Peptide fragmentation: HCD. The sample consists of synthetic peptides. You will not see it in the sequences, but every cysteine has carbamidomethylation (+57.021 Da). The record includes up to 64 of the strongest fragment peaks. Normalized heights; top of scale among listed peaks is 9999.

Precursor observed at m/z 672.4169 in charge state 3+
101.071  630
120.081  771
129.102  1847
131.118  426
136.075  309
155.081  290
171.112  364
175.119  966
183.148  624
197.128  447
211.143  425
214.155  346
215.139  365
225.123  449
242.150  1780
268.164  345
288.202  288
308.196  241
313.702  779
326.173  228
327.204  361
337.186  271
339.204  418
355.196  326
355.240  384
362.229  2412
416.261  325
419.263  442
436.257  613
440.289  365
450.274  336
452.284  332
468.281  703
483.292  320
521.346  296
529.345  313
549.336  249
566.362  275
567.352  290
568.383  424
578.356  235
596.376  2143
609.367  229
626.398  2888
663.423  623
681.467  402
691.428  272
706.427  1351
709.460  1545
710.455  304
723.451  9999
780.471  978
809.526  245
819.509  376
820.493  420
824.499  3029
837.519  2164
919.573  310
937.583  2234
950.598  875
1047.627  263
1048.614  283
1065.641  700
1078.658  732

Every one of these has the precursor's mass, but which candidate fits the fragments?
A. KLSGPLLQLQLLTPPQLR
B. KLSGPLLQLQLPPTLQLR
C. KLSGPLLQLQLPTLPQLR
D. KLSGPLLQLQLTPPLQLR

Which one? D, KLSGPLLQLQLTPPLQLR.

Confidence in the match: almost certain, 99%
Ions assigned: y1 = 175.119; y2 = 288.202; y3 = 416.261; y4 = 529.345; y5 = 626.398; y5(2+) = 313.702; y6 = 723.451; y6(2+) = 362.229; y7 = 824.499; y8 = 937.583; y9 = 1065.641; b5 = 483.292; b5(2+) = 242.150; b6 = 596.376; b7 = 709.460; b8 = 837.519; b8(2+) = 419.263; b9 = 950.598; b10 = 1078.658; y5-17 = 609.367; y6-17 = 706.427; y8-18 = 919.573; y9-18 = 1047.627; y9-17 = 1048.614; b8-18 = 819.509; b8-17 = 820.493; a6 = 568.383; a7 = 681.467; a8 = 809.526; int. GP = 155.081; int. PL-28 = 183.148; int. LT-18 = 197.128; int. PL = 211.143; int. LT = 215.139; int. GPL = 268.164; int. PPL = 308.196; int. PLQ = 339.204; int. LSGP = 355.196; int. PPLQ = 436.257; int. PLLQ = 452.284; int. PPLQL = 549.336; immonium Q = 101.071